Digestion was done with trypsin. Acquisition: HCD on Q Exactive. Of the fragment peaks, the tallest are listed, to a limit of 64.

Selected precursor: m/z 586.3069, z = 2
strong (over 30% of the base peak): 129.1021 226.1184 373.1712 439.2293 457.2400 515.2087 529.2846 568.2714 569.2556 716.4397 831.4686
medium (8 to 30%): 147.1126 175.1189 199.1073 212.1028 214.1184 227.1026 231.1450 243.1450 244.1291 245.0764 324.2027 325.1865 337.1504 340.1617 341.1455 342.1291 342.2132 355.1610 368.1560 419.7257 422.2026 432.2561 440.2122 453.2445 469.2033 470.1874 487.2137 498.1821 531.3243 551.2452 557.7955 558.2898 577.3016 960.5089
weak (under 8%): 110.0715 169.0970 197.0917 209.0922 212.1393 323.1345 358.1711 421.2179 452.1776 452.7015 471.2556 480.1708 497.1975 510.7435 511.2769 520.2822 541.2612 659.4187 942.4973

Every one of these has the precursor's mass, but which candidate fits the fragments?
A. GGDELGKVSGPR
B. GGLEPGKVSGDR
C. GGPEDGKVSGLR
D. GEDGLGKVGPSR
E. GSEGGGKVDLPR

Which one? C, GGPEDGKVSGLR.

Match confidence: 99%
Interpreted peaks:
175.1189,y1
212.1028,b3
226.1184,internal VSG-H2O
244.1291,internal VSG
323.1345,b4-H2O
341.1455,b4
342.1291,internal PED
432.2561,y4
520.2822,y10-H2O²⁺
529.2846,y10²⁺
531.3243,y5
557.7955,y11²⁺
577.3016,prec-H2O²⁺
659.4187,y6
716.4397,y7
831.4686,y8
942.4973,y9-H2O
960.5089,y9